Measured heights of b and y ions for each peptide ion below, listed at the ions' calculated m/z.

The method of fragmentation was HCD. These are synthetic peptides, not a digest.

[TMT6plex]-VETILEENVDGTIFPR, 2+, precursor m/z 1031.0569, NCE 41
peak 175.119 8 y1
peak 272.172 13 y2
peak 329.239 20 b1
peak 419.240 8 y3
peak 458.281 29 b2
peak 532.324 6 y4
peak 559.329 36 b3
peak 672.413 34 b4
peak 690.393 100 y6
peak 785.497 28 b5
peak 805.420 4 y7
peak 904.489 3 y8
peak 914.540 25 b6
peak 1018.532 12 y9
peak 1043.582 19 b7
peak 1147.574 11 y10
peak 1157.625 14 b8
peak 1256.694 3 b9
peak 1276.617 9 y11
peak 1371.720 6 b10
peak 1389.701 14 y12
peak 1502.785 5 y13
peak 1603.833 8 y14
peak 1732.875 6 y15

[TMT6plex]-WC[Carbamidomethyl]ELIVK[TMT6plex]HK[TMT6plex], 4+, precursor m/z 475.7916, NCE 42
peak 257.171 21 y2^2+
peak 290.869 4 y3^3+
peak 323.892 2 y4^3+
peak 361.587 1 y5^3+
peak 376.276 62 y1
peak 416.250 30 b1
peak 435.800 65 y3^2+
peak 485.334 95 y4^2+
peak 513.335 49 y2
peak 541.876 52 y5^2+
peak 576.280 56 b2
peak 598.418 12 y6^2+
peak 662.939 2 y7^2+
peak 694.412 2 b7^2+
peak 705.323 100 b3
peak 742.955 1 y8^2+
peak 818.407 31 b4
peak 870.593 1 y3
peak 931.491 6 b5

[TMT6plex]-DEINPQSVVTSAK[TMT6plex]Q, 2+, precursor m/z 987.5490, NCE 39
peak 345.197 52 b1
peak 474.240 100 b2
peak 504.334 21 y2
peak 575.371 13 y3
peak 587.324 31 b3
peak 662.403 15 y4
peak 701.367 47 b4
peak 763.451 18 y5
peak 798.419 3 b5
peak 862.520 12 y6
peak 914.514 2 b13^2+
peak 926.478 6 b6
peak 961.588 4 y7
peak 1013.510 6 b7
peak 1048.620 6 y8
peak 1112.578 3 b8
peak 1176.679 2 y9
peak 1211.647 3 b9
peak 1273.731 11 y10
peak 1387.774 2 y11

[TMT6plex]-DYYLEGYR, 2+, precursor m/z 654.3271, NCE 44
peak 175.119 92 y1
peak 338.182 9 y2
peak 345.197 100 b1
peak 395.204 62 y3
peak 508.260 95 b2
peak 524.246 8 y4
peak 637.330 8 y5
peak 671.324 96 b3
peak 784.408 25 b4
peak 800.394 6 y6
peak 913.450 8 b5
peak 963.457 32 y7
peak 970.472 6 b6

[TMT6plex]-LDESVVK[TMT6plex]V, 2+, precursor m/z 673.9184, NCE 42
peak 343.254 42 b1
peak 380.760 4 y5^2+
peak 458.281 100 b2
peak 475.344 71 y2
peak 574.413 51 y3
peak 587.324 43 b3
peak 615.379 16 b7^2+
peak 673.481 14 y4
peak 760.513 18 y5
peak 773.424 72 b5
peak 872.493 42 b6
peak 889.556 24 y6
peak 1004.583 18 y7

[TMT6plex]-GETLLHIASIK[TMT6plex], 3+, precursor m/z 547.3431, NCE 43
peak 287.192 2 b1
peak 376.276 48 y1
peak 416.234 11 b2
peak 440.758 18 b6^2+
peak 449.290 2 y6^2+
peak 489.360 16 y2
peak 497.300 2 b7^2+
peak 517.282 42 b3
peak 532.819 1 b8^2+
peak 576.392 33 y3
peak 630.366 100 b4
peak 647.429 61 y4
peak 743.450 99 b5
peak 760.513 17 y5
peak 880.509 3 b6
peak 897.572 1 y6

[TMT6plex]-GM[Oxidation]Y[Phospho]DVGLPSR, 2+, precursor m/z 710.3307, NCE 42
peak 175.119 53 y1
peak 262.151 6 y2
peak 287.192 22 b1
peak 359.204 70 y3
peak 434.227 2 b2
peak 472.288 13 y4
peak 529.309 26 y5
peak 628.378 100 y6
peak 743.405 5 y7
peak 792.284 10 b4
peak 891.352 3 b5
peak 948.374 8 b6
peak 986.434 7 y8
peak 1061.458 3 b7

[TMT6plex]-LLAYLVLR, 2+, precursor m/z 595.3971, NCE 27
peak 175.119 100 y1
peak 288.203 9 y2
peak 343.254 59 b1
peak 456.338 25 b2
peak 527.375 16 b3
peak 663.419 17 y5
peak 690.439 28 b4
peak 734.456 25 y6
peak 803.523 41 b5
peak 847.540 53 y7
peak 902.591 65 b6
peak 1015.675 44 b7

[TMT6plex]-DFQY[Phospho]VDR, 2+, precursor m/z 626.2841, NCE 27
peak 175.119 100 y1
peak 290.146 8 y2
peak 345.197 39 b1
peak 492.266 8 b2
peak 620.324 16 b3
peak 632.244 5 y4
peak 760.303 4 y5
peak 863.354 15 b4
peak 907.371 28 y6
peak 962.422 12 b5
peak 1077.449 66 b6

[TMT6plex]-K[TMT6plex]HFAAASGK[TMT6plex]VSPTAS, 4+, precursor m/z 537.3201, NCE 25
peak 106.050 6 y1
peak 177.087 8 y2
peak 375.187 15 y4
peak 462.219 3 y5
peak 507.318 2 b5^2+
peak 529.331 12 b9^3+
peak 542.837 2 b6^2+
peak 562.354 36 b10^3+
peak 586.353 1 b7^2+
peak 591.364 100 b11^3+
peak 657.398 47 b13^3+
peak 681.077 23 b14^3+